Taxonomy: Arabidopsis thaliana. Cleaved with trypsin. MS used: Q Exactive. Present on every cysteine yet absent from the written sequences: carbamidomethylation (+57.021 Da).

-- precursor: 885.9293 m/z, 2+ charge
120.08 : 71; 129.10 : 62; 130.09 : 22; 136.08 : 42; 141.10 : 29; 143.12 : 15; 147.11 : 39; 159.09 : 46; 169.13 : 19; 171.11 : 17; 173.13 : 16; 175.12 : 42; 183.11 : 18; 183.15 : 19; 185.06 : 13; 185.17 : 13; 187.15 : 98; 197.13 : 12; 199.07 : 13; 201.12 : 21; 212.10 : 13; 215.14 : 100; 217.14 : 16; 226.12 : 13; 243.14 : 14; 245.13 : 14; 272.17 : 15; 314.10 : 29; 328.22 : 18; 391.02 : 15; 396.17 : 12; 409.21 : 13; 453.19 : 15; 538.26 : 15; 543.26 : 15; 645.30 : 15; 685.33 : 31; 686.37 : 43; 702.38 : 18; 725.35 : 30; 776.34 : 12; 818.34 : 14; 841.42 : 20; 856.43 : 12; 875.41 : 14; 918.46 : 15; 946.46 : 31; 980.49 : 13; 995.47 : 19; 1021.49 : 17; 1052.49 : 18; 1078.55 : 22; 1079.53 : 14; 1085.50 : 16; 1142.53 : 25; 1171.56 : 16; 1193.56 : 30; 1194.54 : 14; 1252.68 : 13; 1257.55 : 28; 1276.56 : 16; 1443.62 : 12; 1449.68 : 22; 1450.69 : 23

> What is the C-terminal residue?
Lysine, symbol K.

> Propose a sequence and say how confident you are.
TIIWN(deam)GPM(ox)GVFEFDK [98%]

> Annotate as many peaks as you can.
147.11 = y1 | 409.21 = y3 | 538.26 = y4 | 685.33 = y5 | 841.42 = y7 | 1085.50 = y9 | 543.26 = y9 2+ | 1142.53 = y10 | 1257.55 = y11 | 1443.62 = y12 | 215.14 = b2 | 328.22 = b3 | 686.37 = b6 | 129.10 = y1-H2O | 130.09 = y1-NH3 | 1193.56 = y11-CH4SO | 197.13 = b2-H2O | 187.15 = a2 | 120.08 = F immonium | 159.09 = W immonium

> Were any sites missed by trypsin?
None.

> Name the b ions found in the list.
b2, b3 and b6.

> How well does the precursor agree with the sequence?
The computed m/z is 885.9240; the error is therefore +6.0 ppm.